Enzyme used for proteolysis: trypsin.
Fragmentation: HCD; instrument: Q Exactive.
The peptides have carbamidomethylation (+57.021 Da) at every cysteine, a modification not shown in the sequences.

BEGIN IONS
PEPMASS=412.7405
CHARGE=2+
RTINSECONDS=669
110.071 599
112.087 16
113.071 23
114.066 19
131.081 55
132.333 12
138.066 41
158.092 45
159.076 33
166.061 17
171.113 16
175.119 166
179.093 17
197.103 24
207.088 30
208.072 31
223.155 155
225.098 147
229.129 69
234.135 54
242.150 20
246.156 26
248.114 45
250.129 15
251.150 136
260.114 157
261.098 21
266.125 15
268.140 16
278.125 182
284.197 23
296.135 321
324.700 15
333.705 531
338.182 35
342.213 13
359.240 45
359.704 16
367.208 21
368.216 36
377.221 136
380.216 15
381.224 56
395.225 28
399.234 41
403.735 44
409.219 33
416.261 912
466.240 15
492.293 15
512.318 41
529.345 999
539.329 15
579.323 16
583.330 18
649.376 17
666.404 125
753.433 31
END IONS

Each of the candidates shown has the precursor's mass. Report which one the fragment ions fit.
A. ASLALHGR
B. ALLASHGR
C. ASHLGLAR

The answer is ASHLGLAR, option C. b and y ion matches: 6 for A, 3 for B and 14 for C.

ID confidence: 99%
Annotation:
110.071	immonium H
112.087	immonium R-NH3
131.081	a2
158.092	y1-NH3
159.076	b2
171.113	int. LG
175.119	y1
197.103	int. SH-CO
207.088	int. SH-H2O
223.155	int. HL-CO
225.098	int. SH
229.129	y2-NH3
242.150	int. GLA
246.156	y2
251.150	int. HL
268.140	a3
278.125	b3-H2O
284.197	int. LGL
296.135	b3
333.705	y6++
338.182	int. SHL
342.213	y3-NH3
359.240	y3
368.216	y7-H2O++
377.221	y7++
381.224	a4
399.234	y4-NH3
403.735	precursor-H2O++
409.219	b4
416.261	y4
466.240	b5
512.318	y5-NH3
529.345	y5
579.323	b6
649.376	y6-NH3
666.404	y6
753.433	y7